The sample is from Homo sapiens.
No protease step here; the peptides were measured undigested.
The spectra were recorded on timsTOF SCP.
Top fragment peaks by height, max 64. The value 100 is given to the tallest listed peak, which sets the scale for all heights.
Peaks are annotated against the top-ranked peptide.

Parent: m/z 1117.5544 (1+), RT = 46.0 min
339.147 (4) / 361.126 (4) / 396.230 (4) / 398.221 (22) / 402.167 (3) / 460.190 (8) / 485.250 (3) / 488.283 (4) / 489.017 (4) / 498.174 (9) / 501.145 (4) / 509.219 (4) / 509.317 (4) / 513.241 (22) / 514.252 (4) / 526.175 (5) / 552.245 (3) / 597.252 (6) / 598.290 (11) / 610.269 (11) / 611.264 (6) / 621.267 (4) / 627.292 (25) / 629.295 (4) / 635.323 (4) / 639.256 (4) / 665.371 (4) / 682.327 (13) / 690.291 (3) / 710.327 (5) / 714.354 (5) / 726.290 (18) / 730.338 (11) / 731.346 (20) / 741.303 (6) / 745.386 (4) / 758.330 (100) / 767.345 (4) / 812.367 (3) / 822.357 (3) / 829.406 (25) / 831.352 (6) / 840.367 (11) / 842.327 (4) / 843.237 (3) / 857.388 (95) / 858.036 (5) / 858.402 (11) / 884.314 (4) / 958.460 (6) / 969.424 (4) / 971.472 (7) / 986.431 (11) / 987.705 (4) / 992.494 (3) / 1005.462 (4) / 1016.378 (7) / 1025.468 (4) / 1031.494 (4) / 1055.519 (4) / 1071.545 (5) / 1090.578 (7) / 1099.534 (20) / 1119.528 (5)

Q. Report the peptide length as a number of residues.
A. Number of residues: 9.

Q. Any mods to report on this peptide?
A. The answer is no.

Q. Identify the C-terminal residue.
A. L/I = leucine or isoleucine.

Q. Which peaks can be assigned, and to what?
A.
  398.221 b3 +FLH
  513.241 b4 +D
  627.292 b5 +N
  758.330 b6 +M
  857.388 b7 +V
  986.431 b8 +E
  610.269 b5-17
  741.303 b6-17
  840.367 b7-17
  969.424 b8-17
  485.250 a4
  730.338 a6
  829.406 a7
  1099.534 precursor-18
  460.190 internal-DNMV
  498.174 internal-HDNM
  514.252 b4 iso1
  611.264 b5-17 iso1
  858.402 b7 iso1

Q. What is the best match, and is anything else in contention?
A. FLHDNMVEI
Conf.: 99%

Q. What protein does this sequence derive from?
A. DNA ligase 3 (LIG3, P49916), residues 616 to 624.

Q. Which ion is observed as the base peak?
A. At m/z 758.330: b6, corresponding to the first 6 residues (FLHDNM), charge 1+.